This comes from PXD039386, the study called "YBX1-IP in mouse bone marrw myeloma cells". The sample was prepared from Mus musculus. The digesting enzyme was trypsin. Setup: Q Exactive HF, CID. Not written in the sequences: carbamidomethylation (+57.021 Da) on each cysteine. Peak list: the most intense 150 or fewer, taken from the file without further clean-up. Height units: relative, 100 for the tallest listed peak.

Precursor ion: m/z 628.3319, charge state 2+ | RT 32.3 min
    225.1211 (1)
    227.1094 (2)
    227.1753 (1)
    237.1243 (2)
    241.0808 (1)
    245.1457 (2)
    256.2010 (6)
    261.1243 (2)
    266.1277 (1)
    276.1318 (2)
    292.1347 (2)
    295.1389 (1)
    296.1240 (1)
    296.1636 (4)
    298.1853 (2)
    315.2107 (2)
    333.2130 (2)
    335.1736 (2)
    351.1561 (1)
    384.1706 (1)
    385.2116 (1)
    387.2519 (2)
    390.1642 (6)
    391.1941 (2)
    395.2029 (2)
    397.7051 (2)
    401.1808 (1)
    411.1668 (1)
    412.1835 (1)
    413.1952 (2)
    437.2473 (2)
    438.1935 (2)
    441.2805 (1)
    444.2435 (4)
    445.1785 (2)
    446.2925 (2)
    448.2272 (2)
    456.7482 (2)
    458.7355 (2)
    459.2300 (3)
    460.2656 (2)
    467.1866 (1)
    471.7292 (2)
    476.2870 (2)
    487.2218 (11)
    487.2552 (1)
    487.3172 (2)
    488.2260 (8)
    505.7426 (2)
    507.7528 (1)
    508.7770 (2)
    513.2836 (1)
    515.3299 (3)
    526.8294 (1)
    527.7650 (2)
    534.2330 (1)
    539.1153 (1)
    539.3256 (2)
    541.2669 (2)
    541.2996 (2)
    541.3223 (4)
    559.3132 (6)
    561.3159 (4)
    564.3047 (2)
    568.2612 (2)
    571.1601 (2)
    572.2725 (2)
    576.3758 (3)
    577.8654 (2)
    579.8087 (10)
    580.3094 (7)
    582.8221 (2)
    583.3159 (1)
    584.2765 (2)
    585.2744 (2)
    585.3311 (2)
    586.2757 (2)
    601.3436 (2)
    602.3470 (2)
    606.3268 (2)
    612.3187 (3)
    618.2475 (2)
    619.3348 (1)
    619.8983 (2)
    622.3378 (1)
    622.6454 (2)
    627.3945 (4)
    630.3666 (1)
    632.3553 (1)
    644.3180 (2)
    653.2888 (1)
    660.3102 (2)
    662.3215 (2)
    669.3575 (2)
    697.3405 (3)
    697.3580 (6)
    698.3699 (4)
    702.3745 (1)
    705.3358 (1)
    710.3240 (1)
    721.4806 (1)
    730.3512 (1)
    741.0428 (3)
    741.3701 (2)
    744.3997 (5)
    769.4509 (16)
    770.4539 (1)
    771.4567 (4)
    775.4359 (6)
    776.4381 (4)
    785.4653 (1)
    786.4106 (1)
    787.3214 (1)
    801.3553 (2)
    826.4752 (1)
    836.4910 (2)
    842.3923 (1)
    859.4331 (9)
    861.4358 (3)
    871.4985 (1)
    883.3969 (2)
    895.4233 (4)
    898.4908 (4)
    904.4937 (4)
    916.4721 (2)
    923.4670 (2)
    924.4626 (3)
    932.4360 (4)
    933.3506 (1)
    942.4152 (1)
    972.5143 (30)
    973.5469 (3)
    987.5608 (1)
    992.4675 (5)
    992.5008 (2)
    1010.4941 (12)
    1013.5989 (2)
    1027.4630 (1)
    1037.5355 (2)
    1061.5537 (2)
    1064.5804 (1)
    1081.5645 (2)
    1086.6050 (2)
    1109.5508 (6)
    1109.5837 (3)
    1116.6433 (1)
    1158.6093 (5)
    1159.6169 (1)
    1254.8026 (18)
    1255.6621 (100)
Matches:
* PPYEPLPESVK	0.99
Theoretical neutral mass: 1254.6496 Da | Precursor mass error: -0.3 ppm | Backbone bonds with an ion: 9 of 10 | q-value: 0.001 | From protein: DNA topoisomerase 1 (Top1, Q04750) | Protein positions: 231-241 | Organism: Mus musculus | Precursor neutral mass: 1254.649 Da | Residues whose order the peaks leave open: P7-E8
Labelled peaks: 333.2130 is y3+ | 444.2435 is y4-H2O+ | 487.2218 is b4+ | 488.2260 is b4+ isotope | 541.2996 is y5-H2O+ | 559.3132 is y5+ | 579.8087 is y10++ | 580.3094 is y10++ isotope | 584.2765 is b5+ | 619.3348 is precursor-H2O++ | 697.3580 is b6+ | 769.4509 is y7+ | 770.4539 is y7+ isotope | 898.4908 is y8+ | 923.4670 is b8+ | 992.4675 is b9-H2O+ | 1010.4941 is b9+ | 1061.5537 is y9+ | 1081.5645 is a10+ | 1109.5508 is b10+ | 1158.6093 is y10+ | 1159.6169 is y10+ isotope | 1255.6621 is precursor+